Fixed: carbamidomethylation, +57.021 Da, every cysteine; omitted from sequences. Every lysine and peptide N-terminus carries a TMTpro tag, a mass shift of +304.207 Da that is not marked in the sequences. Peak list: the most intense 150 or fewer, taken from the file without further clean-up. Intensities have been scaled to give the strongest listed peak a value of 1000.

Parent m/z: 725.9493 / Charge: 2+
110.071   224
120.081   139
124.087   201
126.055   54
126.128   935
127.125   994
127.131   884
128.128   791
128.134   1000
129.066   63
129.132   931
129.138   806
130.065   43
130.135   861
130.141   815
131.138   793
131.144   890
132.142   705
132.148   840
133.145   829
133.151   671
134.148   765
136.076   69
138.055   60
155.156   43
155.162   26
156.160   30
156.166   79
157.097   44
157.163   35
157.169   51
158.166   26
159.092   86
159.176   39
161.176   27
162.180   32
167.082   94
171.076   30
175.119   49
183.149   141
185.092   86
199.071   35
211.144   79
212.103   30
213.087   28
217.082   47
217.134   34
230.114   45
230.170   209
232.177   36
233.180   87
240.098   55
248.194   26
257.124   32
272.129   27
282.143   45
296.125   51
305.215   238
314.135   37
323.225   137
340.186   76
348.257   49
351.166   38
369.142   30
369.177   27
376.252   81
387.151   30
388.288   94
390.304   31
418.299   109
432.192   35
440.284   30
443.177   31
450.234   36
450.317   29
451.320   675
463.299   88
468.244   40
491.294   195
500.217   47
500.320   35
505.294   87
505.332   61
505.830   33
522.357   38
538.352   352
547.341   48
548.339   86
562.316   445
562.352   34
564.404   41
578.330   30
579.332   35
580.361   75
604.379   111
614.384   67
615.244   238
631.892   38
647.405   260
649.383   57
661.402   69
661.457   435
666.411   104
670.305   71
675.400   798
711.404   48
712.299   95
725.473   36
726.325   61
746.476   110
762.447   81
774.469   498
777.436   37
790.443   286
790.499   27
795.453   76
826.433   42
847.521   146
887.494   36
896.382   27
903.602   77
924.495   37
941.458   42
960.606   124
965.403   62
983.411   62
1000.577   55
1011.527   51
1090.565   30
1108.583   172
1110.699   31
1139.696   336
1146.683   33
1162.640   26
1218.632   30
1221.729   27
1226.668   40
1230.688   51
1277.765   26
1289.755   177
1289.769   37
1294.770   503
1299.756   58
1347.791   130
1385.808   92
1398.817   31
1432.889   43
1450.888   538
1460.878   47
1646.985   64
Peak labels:
m/z 451.320: y1
m/z 564.404: y2
m/z 661.457: y3
m/z 790.499: y4
m/z 847.521: y5
m/z 960.606: y6
m/z 491.294: b1
m/z 604.379: b2
m/z 661.402: b3
m/z 790.443: b4
m/z 887.494: b5
m/z 1000.577: b6
m/z 463.299: a1
m/z 762.447: a4
m/z 1450.888: precursor
m/z 159.092: immonium W
m/z 305.215: tag ion
m/z 126.128: reporter
m/z 127.125: reporter
m/z 127.131: reporter
m/z 128.128: reporter
m/z 128.134: reporter
m/z 129.132: reporter
m/z 129.138: reporter
m/z 130.135: reporter
m/z 130.141: reporter
m/z 131.138: reporter
m/z 131.144: reporter
m/z 132.142: reporter
m/z 132.148: reporter
m/z 133.145: reporter
m/z 133.151: reporter
m/z 134.148: reporter
Sequences that fit:
* WLGEPIK [confident, 99%]
Chemical formula: C57[13C]14H113N11[15N]4O16
Bond coverage: 6 of 6
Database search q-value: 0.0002
Precursor neutral mass: 1449.884 Da
Residues the ladder does not order: none

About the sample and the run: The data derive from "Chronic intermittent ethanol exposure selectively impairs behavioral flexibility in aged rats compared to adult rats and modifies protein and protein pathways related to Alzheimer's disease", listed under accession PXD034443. This one is from Rattus norvegicus. Sample conditions: material: hippocampus; time: young adult (8 weeks old at start); tmt mix: ethanol gavage and water gavage rats; fraction: 13. Digestion protease: trypsin. The data come from Q Exactive HF.